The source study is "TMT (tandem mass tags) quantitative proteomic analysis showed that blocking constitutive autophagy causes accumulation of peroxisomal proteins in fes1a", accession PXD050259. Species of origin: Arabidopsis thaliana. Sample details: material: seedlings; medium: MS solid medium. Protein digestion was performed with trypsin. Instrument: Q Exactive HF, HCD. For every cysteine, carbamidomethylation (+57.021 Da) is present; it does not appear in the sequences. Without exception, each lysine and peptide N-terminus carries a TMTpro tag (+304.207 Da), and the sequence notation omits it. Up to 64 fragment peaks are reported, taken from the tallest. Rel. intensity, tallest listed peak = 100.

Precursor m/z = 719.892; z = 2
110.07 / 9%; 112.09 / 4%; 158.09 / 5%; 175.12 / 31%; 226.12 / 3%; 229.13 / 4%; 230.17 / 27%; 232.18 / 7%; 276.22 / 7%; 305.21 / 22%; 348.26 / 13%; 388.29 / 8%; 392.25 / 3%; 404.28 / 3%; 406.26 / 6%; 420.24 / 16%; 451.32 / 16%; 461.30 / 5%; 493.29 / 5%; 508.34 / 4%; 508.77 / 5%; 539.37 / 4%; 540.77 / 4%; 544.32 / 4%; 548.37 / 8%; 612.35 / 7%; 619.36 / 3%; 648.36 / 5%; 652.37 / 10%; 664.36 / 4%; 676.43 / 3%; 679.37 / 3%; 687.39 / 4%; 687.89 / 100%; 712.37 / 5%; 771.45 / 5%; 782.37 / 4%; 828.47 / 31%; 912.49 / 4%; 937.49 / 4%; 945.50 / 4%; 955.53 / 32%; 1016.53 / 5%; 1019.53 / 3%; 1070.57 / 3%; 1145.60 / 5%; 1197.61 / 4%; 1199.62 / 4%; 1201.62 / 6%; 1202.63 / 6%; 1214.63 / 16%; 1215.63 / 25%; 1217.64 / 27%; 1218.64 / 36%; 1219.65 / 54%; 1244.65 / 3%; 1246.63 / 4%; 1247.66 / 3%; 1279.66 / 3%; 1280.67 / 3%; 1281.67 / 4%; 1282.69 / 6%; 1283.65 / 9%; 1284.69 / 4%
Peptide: DTM[+15.9949]NINALAR
Certainty: 90%
Calculated mass: 1437.7571 Da; Explained intensity: 36%; Cleavages seen: 5 of 9; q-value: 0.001; Precursor neutral mass: 1437.769 Da
Annotation: 112.09 [Imm-R-NH3] | 158.09 [y1-NH3] | 175.12 [y1] | 229.13 [y2-NH3] | 305.21 [intact tag] | 392.25 [a1] | 420.24 [b1] | 493.29 [a2] | 544.32 [y5] | 687.89 [p-CH4SO^2] | 771.45 [y7] | 782.37 [b4] | 945.50 [b6-CH4SO] | 955.53 [y9-CH4SO] | 1016.53 [b7-CH4SO] | 1019.53 [y9] | 1246.63 [b9-H2O]